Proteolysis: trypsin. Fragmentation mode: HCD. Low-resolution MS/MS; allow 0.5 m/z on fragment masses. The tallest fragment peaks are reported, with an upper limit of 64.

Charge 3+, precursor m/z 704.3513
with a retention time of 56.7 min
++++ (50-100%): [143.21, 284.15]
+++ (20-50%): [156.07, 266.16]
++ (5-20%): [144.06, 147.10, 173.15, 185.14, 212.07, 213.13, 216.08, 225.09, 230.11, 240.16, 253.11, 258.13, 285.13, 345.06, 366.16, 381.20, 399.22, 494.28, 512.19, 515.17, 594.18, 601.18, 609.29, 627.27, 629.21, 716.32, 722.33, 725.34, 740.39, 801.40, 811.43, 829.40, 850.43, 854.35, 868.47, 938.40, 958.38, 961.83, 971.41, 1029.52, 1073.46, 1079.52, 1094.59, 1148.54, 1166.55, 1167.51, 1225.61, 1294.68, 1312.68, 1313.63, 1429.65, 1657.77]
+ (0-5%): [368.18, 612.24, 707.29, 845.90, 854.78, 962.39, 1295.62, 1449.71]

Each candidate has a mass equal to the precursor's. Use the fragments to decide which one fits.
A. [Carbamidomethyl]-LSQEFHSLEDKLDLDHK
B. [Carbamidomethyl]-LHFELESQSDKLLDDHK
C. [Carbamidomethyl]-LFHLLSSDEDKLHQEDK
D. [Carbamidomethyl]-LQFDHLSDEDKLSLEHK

Which one? A, [Carbamidomethyl]-LSQEFHSLEDKLDLDHK.

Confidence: 0.85
Peak annotations: y1 +K (147.10), y2 +H (284.15), y3 +D (399.22), y4 +L (512.19), y5 +D (627.27), y6 +L (740.39), y7 +K (868.47), y10 +LED (1225.61), y11 +S (1312.68), y12 +H (1449.71), y12^2 (725.34), b2 +[Carbamidomethyl]-LS (258.13), b4 +QE (515.17), y2-H2O (266.16), y3-H2O (381.20), y4-H2O (494.28), y5-H2O (609.29), y6-H2O (722.33), y7-H2O (850.43), y9-H2O (1094.59), y11-H2O (1294.68), y12-H2O^2 (716.32), b2-H2O (240.16), b3-H2O (368.18), a2 (230.11), y11+i (1313.63)